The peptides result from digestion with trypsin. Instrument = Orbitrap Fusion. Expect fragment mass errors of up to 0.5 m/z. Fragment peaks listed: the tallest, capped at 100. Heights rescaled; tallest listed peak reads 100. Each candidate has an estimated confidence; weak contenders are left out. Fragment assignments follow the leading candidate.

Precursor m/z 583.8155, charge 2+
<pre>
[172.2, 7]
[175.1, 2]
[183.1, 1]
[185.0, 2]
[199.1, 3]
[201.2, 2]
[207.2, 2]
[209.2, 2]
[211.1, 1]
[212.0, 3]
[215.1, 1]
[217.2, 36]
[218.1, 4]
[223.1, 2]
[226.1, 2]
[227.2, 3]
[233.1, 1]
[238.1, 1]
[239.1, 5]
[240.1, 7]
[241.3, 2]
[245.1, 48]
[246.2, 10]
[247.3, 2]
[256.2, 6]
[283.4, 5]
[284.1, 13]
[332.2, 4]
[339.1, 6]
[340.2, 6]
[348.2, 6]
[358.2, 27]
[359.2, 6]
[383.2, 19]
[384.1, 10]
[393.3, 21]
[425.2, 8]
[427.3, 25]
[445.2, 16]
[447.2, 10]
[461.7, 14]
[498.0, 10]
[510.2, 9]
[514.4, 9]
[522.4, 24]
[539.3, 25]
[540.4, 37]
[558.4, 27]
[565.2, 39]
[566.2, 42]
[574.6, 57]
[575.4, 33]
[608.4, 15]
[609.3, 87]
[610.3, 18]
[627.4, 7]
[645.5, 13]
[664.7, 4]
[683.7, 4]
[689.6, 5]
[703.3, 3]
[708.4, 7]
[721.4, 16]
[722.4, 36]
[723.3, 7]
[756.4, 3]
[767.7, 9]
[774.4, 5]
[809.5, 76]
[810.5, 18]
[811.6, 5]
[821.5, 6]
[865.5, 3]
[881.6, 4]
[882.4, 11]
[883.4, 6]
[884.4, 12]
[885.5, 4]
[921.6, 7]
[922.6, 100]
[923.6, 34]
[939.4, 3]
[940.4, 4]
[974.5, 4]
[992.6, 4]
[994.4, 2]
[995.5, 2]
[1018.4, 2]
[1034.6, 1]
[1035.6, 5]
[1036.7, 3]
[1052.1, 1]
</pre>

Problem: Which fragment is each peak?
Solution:
| m/z | ion |
|---|---|
| 175.1 | y1 +R |
| 246.2 | y2 +A |
| 393.3 | y3 +F |
| 522.4 | y4 +E |
| 609.3 | y5 +S |
| 722.4 | y6 +L |
| 809.5 | y7 +S |
| 922.6 | y8 +L |
| 1035.6 | y9 +L |
| 245.1 | b2 +ML |
| 358.2 | b3 +L |
| 445.2 | b4 +S |
| 558.4 | b5 +L |
| 645.5 | b6 +S |
| 774.4 | b7 +E |
| 921.6 | b8 +F |
| 992.6 | b9 +A |
| 227.2 | b2-H2O |
| 340.2 | b3-H2O |
| 427.3 | b4-H2O |
| 540.4 | b5-H2O |
| 627.4 | b6-H2O |
| 756.4 | b7-H2O |
| 974.5 | b9-H2O |
| 217.2 | a2 |
| 574.6 | precursor-H2O++ |
| 359.2 | b3 isotope |
| 610.3 | y5 isotope |
| 723.3 | y6 isotope |
| 810.5 | y7 isotope |
| 923.6 | y8 isotope |
| 1036.7 | y9 isotope |

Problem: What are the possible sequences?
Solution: MLLSLSEFAR - confident

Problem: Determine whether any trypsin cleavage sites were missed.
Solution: Zero missed sites.

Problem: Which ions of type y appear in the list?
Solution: y1, y2, y3, y4, y5, y6, y7, y8 and y9.

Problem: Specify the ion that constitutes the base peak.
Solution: The ion y8 accounts for m/z 922.6: the last 8 residues (LSLSEFAR), charge 1+.